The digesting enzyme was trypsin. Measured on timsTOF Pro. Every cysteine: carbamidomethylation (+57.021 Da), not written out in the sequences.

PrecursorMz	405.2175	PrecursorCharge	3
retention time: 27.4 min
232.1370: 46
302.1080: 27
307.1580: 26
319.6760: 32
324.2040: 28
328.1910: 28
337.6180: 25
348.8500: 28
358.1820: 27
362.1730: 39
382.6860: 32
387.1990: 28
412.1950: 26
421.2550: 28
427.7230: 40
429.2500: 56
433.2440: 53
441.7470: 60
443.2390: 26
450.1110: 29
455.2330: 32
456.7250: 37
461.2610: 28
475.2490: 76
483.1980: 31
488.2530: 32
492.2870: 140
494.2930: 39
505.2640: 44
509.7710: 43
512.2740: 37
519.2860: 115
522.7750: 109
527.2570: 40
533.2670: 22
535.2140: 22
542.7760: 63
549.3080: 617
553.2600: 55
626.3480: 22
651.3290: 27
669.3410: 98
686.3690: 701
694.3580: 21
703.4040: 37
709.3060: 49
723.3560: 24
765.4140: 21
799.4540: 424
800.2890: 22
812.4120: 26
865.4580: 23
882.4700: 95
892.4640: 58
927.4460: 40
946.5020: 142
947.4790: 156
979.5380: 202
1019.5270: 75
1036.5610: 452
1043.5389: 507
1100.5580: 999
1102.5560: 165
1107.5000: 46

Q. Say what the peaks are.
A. 232.14 = y2 | 492.29 = y4 | 549.31 = y5 | 686.37 = y6 | 799.45 = y7 | 946.50 = y8 | 1043.54 = y9 | 1100.56 = y10 | 362.17 = y3-17 | 669.34 = y6-17 | 979.54 = y9-64 | 1036.56 = y10-64 | 421.26 = internal-LHGL

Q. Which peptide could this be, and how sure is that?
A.
- IGPM(+15.99)LHGLFGR (prob. 99%)